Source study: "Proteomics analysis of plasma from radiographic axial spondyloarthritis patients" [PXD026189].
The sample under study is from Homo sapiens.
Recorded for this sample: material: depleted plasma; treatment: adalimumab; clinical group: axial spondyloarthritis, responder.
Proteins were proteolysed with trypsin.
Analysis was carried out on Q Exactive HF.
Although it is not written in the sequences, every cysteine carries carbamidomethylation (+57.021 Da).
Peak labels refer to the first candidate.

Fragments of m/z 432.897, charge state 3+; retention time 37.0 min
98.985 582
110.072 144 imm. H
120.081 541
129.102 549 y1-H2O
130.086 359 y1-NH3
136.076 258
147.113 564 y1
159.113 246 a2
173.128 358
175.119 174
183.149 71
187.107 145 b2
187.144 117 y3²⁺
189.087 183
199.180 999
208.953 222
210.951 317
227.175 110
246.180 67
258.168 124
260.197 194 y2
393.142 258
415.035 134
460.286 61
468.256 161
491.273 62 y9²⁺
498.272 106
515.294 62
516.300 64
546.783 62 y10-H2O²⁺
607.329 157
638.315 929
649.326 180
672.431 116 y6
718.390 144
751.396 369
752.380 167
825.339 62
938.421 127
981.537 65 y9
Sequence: VSEGN(+0.98)HDIALIK 95%
PTMs: deamidation on N5
Calculated monoisotopic mass: 1295.6721 Da
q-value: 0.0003
Source protein: Plasma kallikrein (KLKB1, P03952)
Taxon: Homo sapiens
Stretches of unproven order: V1-S2, G4-H6, D7-A9